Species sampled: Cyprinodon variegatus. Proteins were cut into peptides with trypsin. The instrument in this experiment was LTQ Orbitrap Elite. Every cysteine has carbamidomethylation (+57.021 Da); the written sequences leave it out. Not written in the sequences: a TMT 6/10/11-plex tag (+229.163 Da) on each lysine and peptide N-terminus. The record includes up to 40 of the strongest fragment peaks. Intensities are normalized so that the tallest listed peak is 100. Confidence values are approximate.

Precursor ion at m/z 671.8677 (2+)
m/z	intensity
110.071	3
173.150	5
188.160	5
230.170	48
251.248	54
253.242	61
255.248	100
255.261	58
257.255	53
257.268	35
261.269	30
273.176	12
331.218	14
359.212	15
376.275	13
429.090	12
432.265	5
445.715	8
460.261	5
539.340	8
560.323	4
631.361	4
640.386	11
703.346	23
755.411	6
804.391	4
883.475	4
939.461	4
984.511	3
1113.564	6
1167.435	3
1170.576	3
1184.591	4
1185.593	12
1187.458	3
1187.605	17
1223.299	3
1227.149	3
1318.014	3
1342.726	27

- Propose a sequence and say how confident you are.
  {"ETQDTYK": "near certain"}

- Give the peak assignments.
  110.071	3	?
173.150	5	?
188.160	5	?
230.170	48	whole tag
251.248	54	?
253.242	61	?
255.248	100	?
255.261	58	?
257.255	53	?
257.268	35	?
261.269	30	?
273.176	12	?
331.218	14	a1
359.212	15	b1
376.275	13	y1
429.090	12	?
432.265	5	a2
445.715	8	?
460.261	5	b2
539.340	8	y2
560.323	4	a3
631.361	4	?
640.386	11	y3
703.346	23	b4
755.411	6	y4
804.391	4	b5
883.475	4	y5
939.461	4	?
984.511	3	y6
1113.564	6	?
1167.435	3	?
1170.576	3	?
1184.591	4	?
1185.593	12	?
1187.458	3	?
1187.605	17	?
1223.299	3	?
1227.149	3	?
1318.014	3	?
1342.726	27	prec

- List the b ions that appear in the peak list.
  b1, b2, b4 and b5.